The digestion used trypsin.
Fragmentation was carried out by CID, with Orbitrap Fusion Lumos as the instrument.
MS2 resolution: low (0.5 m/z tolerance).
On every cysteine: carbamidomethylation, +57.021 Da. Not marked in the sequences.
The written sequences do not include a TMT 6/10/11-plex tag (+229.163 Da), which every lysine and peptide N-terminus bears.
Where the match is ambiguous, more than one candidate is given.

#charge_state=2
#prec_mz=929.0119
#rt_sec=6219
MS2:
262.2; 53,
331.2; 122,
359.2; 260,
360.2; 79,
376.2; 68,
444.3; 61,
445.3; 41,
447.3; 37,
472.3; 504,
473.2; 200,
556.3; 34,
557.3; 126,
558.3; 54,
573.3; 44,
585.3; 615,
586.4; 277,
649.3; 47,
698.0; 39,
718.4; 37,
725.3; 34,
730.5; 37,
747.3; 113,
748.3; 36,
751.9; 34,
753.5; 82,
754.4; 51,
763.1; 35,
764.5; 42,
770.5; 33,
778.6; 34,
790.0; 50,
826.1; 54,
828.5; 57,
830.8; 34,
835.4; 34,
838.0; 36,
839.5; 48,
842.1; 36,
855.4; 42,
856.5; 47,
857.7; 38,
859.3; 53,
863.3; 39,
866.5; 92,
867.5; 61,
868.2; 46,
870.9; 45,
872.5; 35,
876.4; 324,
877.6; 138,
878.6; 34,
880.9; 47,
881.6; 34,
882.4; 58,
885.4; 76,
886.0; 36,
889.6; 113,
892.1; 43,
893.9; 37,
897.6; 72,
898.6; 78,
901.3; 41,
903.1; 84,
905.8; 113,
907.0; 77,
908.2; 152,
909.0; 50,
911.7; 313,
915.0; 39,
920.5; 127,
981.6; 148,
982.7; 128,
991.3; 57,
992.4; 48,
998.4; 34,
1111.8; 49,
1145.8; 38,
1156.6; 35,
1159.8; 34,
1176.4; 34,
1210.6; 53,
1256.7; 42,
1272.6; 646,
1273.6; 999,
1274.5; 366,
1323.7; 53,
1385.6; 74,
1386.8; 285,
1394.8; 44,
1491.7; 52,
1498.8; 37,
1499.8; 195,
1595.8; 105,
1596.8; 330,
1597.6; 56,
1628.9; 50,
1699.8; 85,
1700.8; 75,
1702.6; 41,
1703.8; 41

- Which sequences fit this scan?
  * ELLPALDEVLASDSR (prob. 0.99)

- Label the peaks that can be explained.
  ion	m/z
y2	262.2
y7	747.3
y8	876.4
y12	1272.6
y13	1385.6
y14	1498.8
b1	359.2
b2	472.3
b3	585.3
b5	753.5
b6	866.5
b7	981.6
b13	1595.8
y8-17	859.3
a1	331.2
a2	444.3
a3	557.3
b2+i	473.2
b3+i	586.4
y7+i	748.3
b5+i	754.4
b6+i	867.5

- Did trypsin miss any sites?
  No, none.